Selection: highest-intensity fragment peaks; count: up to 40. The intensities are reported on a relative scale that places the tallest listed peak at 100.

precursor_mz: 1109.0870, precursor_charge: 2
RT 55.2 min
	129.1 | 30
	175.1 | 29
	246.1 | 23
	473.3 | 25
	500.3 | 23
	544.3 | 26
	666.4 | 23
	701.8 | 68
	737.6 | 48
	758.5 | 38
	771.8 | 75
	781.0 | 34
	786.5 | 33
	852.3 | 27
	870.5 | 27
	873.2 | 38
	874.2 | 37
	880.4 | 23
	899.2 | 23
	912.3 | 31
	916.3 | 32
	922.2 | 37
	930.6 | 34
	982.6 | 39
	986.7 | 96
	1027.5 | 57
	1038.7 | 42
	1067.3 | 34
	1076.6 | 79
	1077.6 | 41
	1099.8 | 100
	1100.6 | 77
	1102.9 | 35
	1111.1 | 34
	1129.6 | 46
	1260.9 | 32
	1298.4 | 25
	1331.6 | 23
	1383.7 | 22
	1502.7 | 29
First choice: STGEAVRSQNVMAAASIANIVK
ID confidence: 99%
Other contenders: none
Chemical formula: C92H161N29O32S | Theoretical neutral mass: 2216.1583 Da | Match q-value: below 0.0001 | Protein match: T-complex protein 1 subunit alpha (Tcp1, P11983) | Residues: 12-33 | Precursor neutral mass: 2216.159 Da | Residues whose order the peaks leave open: S1-G3, A5-V11, S16-I17, N19-K22
Peak annotations:
1099.8  parent-H2O^2+
986.7  y(19)^2+ or b(20)^2+
737.6  b(15)^2+
1129.6  b(11)
873.2  b(18)^2+
922.2  y(18)^2+
1260.9  b(12)
129.1  y(1)-H2O
544.3  y(5)
473.3  y(4)
666.4  b(13)^2+
246.1  b(3)
1331.6  b(13)

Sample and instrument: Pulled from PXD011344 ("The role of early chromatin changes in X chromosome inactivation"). The sample was obtained from Mus musculus. Protease used: trypsin. Fragmentation: HCD; instrument: Orbitrap Fusion. The fragment scans are low resolution (about ±0.5 m/z).